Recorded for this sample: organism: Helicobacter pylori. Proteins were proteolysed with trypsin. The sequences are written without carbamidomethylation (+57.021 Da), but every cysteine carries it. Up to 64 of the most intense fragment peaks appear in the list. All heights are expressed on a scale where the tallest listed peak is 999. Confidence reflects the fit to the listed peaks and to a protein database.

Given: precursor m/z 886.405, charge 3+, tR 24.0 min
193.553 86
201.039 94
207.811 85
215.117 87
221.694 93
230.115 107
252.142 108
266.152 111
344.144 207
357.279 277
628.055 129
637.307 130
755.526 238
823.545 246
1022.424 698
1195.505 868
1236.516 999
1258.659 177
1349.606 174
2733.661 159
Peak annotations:
y(9)	1022.424
y(11)	1236.516
y(12)	1349.606
b(10)	1195.505
internal TQ	230.115
internal LDD	344.144
Top candidate: M[Oxidation]GLCFQVLDDIIDVTQDEEESGK
ID confidence: 0.60
Precursor neutral mass: 2656.193 Da